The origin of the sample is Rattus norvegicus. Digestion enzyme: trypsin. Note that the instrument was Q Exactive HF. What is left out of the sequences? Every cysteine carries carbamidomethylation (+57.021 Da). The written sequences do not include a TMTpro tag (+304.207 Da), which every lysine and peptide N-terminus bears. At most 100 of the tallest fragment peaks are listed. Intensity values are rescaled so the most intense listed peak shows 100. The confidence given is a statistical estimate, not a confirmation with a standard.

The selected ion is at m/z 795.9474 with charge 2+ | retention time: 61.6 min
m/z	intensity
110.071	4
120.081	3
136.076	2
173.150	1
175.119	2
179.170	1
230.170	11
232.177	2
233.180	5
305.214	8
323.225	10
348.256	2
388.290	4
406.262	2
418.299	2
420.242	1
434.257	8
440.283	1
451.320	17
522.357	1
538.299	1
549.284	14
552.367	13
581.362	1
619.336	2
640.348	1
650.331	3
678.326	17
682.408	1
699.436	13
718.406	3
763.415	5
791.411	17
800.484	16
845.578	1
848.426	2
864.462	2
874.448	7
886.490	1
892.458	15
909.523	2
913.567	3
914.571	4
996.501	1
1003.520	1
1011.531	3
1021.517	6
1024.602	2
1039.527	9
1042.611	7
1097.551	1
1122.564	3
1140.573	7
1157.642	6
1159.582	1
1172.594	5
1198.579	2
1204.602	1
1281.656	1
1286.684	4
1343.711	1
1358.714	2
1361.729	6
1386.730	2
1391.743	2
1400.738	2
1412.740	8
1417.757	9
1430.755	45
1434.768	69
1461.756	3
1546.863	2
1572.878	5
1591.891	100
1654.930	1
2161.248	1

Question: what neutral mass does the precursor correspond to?
It comes to 1589.880 Da, via (m/z − 1.00728) × 2.

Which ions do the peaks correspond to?
451.32 [y_1 +K]; 552.37 [y_2 +T]; 699.44 [y_3 +F]; 800.48 [y_4 +T]; 913.57 [y_5 +L]; 1042.61 [y_6 +E]; 1157.64 [y_7 +D]; 434.26 [b_1 +E]; 549.28 [b_2 +D]; 678.33 [b_3 +E]; 791.41 [b_4 +L]; 892.46 [b_5 +T]; 1039.53 [b_6 +F]; 1140.57 [b_7 +T]; 682.41 [y_3-NH3]; 1024.60 [y_6-H2O]; 874.45 [b_5-H2O]; 1021.52 [b_6-H2O]; 1122.56 [b_7-H2O]; 406.26 [a_1]; 650.33 [a_3]; 763.42 [a_4]; 864.46 [a_5]; 1011.53 [a_6]; 120.08 [imm(F)]; 305.21 [tag ion]; 914.57 [y_5 isotope]

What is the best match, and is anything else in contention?
EDELTFTK [near certain]